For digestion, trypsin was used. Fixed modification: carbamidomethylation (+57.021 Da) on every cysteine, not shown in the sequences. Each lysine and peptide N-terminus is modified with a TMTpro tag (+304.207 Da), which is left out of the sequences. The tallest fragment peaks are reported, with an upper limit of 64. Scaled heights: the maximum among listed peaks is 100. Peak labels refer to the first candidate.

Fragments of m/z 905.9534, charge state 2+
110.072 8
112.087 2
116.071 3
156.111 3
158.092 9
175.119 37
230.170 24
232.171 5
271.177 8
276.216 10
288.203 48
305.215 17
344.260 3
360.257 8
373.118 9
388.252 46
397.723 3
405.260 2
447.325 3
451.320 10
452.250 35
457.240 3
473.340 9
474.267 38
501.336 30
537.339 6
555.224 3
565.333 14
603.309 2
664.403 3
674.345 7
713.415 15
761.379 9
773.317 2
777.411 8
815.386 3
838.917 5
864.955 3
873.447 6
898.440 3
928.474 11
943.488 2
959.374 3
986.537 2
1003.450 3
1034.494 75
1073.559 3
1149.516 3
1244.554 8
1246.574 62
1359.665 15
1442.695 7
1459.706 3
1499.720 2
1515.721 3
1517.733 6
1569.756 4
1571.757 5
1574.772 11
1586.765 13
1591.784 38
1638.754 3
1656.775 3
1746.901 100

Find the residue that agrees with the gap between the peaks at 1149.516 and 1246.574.
A residue mass of 97.053, that of proline (P), matches the observed gap of 97.058.

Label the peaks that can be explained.
175.119 y1 +R | 288.203 y2 +L | 474.267 y4 +GE | 603.309 y5 +E | 674.345 y6 +A | 761.379 y7 +S | 1034.494 y9 +CL | 1149.516 y10 +D | 1246.574 y11 +P | 1359.665 y12 +L | 452.250 b1 +M[Oxidation] | 565.333 b2 +L | 777.411 b4 +PD | 158.092 y1-NH3 | 271.177 y2-NH3 | 457.240 y4-NH3 | 501.336 b2-CH4SO | 713.415 b4-CH4SO | 873.447 b5-CH4SO | 986.537 b6-CH4SO | 1073.559 b7-CH4SO | 1459.706 b11-CH4SO | 537.339 a2 | 373.118 int. PDC | 112.087 imm R-NH3 | 305.215 intact tag

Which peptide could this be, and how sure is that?
M[Oxidation]LPDCLSAEGELR
Certainty: near certain

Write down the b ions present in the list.
b1, b2 and b4.